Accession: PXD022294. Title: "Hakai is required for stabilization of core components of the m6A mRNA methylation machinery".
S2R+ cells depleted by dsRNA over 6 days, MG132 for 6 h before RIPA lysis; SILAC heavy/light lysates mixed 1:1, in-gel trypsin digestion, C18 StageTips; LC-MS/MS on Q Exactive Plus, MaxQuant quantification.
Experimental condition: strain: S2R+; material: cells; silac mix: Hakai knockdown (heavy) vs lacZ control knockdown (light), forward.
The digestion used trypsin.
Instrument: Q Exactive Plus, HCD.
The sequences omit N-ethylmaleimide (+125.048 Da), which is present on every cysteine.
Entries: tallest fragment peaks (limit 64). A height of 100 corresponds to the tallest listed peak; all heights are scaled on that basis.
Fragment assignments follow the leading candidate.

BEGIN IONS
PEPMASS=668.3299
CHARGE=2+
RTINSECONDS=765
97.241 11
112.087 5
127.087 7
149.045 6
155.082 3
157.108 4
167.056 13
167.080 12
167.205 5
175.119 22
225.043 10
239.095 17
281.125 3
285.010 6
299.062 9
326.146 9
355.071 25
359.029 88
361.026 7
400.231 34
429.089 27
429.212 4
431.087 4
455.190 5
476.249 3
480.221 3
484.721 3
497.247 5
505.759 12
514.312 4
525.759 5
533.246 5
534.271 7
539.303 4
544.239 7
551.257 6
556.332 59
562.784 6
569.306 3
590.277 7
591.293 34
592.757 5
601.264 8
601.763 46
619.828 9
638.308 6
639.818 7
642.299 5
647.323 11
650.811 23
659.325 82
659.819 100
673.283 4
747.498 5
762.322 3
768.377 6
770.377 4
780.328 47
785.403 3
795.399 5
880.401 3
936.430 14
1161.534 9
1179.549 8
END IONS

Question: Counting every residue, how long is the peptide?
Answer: 15 residues long.

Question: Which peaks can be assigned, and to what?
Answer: [(175.119, "y1"), (400.231, "y3"), (556.332, "y4"), (785.403, "y7"), (505.759, "y10^2"), (534.271, "y11^2"), (562.784, "y12^2"), (591.293, "y13^2"), (639.818, "y14^2"), (155.082, "b2"), (326.146, "b5"), (480.221, "b7"), (551.257, "b8"), (780.328, "b11"), (936.430, "b12"), (1161.534, "b14"), (157.108, "y1-18"), (539.303, "y4-17"), (768.377, "y7-17"), (497.247, "y10-17^2"), (525.759, "y11-17^2"), (533.246, "b8-18"), (762.322, "b11-18"), (127.087, "a2"), (659.325, "parent-18^2"), (659.819, "parent-17^2"), (455.190, "internal PGAGGD"), (112.087, "imm. R-17")]

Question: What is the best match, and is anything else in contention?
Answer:
  GPGGGPGAGGDRPQR | confident

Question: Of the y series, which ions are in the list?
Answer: y1, y3, y4, y7, y10, y11, y12, y13 and y14.

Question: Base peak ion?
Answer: You are looking at parent-17^2 at m/z 659.819, which corresponds to the whole peptide after loss of ammonia.